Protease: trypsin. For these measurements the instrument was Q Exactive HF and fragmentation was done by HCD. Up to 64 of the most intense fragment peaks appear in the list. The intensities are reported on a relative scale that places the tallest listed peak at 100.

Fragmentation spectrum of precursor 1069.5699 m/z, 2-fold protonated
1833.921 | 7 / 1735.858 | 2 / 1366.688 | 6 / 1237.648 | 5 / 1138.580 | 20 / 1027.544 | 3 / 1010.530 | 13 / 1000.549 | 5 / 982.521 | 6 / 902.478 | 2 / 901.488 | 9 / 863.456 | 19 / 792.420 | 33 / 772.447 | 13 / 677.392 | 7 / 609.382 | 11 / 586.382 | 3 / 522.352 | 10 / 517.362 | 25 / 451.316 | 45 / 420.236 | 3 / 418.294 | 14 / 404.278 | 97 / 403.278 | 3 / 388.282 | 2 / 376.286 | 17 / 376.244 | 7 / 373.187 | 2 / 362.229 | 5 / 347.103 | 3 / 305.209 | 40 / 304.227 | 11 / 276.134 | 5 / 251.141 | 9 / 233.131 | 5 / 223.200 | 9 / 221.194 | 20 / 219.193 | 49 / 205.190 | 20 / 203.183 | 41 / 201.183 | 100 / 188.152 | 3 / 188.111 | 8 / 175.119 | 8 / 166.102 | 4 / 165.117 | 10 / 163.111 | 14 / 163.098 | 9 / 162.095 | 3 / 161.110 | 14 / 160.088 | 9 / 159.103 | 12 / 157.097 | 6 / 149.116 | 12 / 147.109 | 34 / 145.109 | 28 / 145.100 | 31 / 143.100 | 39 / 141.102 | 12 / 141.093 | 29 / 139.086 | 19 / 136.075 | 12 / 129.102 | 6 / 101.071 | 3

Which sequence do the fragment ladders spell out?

A neutral mass of 2137.125 Da follows from the precursor at m/z 1069.5699 with charge 2+.

y-ion series, C-terminus onward, starting at 19.018 (water plus a proton):
y1 451.316: +432.298 = K(+304.21)
y2 522.352: +71.036 = A
y3 609.382: +87.030 = S
y4 772.447: +163.065 = Y
y5 901.488: +129.041 = E
y6 1000.549: +99.061 = V
Subtracting the last y ion from MH+: 1137.58 = a gap of unknown composition

b ladder from the N-terminus, baseline proton = 1.007:
b1 404.278: +403.271 = V with the terminal +304.21
b2 517.362: +113.084 = L/I
b3 677.392: +160.030 = C(+57.02)
b4 792.420: +115.028 = D
b5 863.456: +71.036 = A
b6 1010.530: +147.074 = F
b7 1138.580: +128.050 = Q
b8 1237.648: +99.068 = V
b9 1366.688: +129.040 = E

Match = (+304.21)-VLC(+57.02)DAFQVEYSAK(+304.21), mass (calc.) = 2137.134 Da. The mass differences alone cannot distinguish L from I.

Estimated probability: 0.99
Annotation: immonium Q (101.071) | immonium Y (136.075) | tag ion (305.209) | int(C(+57.02)DA) (347.103) | a1 (376.286) | b1 (404.278) | y1 (451.316) | b2 (517.362) | y2 (522.352) | y3 (609.382) | b3 (677.392) | y4 (772.447) | b4 (792.420) | b5 (863.456) | y5 (901.488) | a6 (982.521) | y6 (1000.549) | b6 (1010.530) | b7 (1138.580) | b8 (1237.648) | b9 (1366.688)